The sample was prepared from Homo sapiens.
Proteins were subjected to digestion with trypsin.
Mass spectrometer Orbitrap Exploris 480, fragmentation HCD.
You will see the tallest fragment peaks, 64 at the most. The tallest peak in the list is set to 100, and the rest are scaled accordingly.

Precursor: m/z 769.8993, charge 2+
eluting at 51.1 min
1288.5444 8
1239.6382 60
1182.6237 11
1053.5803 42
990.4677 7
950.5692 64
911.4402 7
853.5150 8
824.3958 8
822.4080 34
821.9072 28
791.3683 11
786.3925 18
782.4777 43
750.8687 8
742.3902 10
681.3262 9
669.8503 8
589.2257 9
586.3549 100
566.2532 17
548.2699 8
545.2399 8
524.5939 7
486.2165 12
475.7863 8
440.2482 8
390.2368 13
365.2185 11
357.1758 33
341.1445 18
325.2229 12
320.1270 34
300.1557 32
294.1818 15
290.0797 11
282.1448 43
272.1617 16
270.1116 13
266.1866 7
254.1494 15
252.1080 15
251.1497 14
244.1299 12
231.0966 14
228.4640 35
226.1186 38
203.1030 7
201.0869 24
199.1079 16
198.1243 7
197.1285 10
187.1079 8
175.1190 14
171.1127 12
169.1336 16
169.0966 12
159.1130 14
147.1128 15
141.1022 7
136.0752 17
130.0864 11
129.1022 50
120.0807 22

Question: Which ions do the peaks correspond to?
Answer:
147.11 y(1)
390.24 y(3)
586.35 y(5)
782.48 y(7)
853.52 y(8)
950.57 y(9)
475.79 y(9)^2
1053.58 y(10)
1182.62 y(11)
1239.64 y(12)
669.85 y(13)^2
201.09 b(2)
300.16 b(3)
357.18 b(4)
486.22 b(5)
589.23 b(6)
129.10 y(1)-H2O
130.09 y(1)-NH3
244.13 y(2)-H2O
282.14 b(3)-H2O
272.16 a(3)
141.10 internal PA-CO
159.11 internal SV-CO
169.10 internal PA
169.13 internal PV-CO
187.11 internal SV
197.13 internal PV
290.08 internal GEC
294.18 internal PVP
325.22 internal PVK
365.22 internal PAPV
440.25 internal PVKD

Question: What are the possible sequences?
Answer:
1. [Acetyl]-ASVGECPAPVPVKDK, almost certain, 99%